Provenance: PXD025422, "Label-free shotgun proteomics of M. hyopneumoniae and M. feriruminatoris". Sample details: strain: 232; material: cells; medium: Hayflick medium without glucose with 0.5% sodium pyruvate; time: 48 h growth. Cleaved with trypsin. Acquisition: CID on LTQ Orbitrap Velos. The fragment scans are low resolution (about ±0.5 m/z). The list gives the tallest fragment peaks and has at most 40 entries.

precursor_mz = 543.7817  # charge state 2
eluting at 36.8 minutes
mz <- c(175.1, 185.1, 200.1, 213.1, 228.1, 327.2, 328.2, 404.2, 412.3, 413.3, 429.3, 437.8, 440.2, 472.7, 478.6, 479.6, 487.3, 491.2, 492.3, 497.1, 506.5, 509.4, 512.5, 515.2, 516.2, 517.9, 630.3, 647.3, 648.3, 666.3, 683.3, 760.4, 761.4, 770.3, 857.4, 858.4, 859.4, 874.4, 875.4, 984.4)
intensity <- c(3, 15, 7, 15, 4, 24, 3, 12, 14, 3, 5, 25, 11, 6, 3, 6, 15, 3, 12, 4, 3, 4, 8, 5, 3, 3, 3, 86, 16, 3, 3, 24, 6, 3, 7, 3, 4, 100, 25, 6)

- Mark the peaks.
  175.1 (y1) | 404.2 (y3) | 647.3 (y5) | 760.4 (y6) | 874.4 (y7) | 437.8 (y7++) | 487.3 (y8++) | 213.1 (b2) | 327.2 (b3) | 440.2 (b4) | 683.3 (b6) | 515.2 (y4-H2O) | 630.3 (y5-NH3) | 857.4 (y7-NH3) | 666.3 (b6-NH3) | 185.1 (a2) | 412.3 (a4) | 648.3 (y5 iso1) | 761.4 (y6 iso1) | 858.4 (y7-NH3 iso1) | 875.4 (y7 iso1)

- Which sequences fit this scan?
  LVNINENDR
Estimated confidence: 99%

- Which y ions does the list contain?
  y1, y3, y5, y6, y7 and y8.